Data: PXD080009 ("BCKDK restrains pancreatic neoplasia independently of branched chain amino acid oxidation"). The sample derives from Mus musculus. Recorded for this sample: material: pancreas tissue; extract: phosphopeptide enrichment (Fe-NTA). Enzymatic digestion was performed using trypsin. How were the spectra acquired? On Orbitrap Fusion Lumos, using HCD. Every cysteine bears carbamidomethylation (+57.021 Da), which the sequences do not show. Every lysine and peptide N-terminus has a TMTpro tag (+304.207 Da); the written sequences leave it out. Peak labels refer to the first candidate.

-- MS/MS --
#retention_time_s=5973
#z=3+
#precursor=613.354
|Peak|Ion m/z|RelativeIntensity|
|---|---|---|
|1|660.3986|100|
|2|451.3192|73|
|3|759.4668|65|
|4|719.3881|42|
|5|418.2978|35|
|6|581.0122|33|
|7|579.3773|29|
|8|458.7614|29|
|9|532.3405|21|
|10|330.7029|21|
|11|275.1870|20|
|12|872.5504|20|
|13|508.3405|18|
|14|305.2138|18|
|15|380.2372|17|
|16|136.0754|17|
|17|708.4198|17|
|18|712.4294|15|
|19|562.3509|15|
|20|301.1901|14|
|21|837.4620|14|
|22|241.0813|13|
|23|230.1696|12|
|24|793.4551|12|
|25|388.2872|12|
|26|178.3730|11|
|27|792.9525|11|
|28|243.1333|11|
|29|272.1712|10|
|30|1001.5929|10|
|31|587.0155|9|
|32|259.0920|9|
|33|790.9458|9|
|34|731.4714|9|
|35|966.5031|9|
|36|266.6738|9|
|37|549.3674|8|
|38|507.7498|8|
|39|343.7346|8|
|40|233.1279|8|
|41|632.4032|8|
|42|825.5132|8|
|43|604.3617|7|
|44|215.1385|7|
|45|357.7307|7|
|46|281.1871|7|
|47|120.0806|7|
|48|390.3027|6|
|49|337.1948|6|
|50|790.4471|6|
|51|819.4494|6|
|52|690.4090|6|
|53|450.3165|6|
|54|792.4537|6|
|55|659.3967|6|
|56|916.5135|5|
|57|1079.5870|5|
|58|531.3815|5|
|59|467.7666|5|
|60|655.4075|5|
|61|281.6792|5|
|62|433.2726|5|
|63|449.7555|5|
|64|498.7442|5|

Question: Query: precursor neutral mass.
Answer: The neutral mass is 1837.040 Da, from (m/z − 1.00728) × 3.

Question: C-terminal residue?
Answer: K = lysine.

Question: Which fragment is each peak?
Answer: 451.32: y1; 579.38: y2; 708.42: y3; 837.46: y4; 966.50: y5; 1079.59: y6; 418.30: b1; 532.34: b2; 660.40: b3; 759.47: b4; 872.55: b5; 1001.59: b6; 562.35: y2-17; 281.68: y2-17^2+; 690.41: y3-18; 819.45: y4-18; 390.30: a1; 632.40: a3; 731.47: a4; 215.14: int(LE-28); 241.08: int(EE-18); 243.13: int(LE); 259.09: int(EE); 305.21: whole tag

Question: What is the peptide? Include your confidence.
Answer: LNQVLEEEQK
Match probability: 0.99

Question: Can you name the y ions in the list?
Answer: y1, y2, y3, y4, y5 and y6.

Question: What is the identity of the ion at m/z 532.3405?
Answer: m/z: 532.3405 | Ion: b2 | Description: the first 2 residues (LN), charge 1+

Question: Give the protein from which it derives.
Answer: Ubiquinone biosynthesis protein COQ9, mitochondrial (Coq9, Q8K1Z0), residues 152 to 161.

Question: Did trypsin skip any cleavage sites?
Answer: No, none.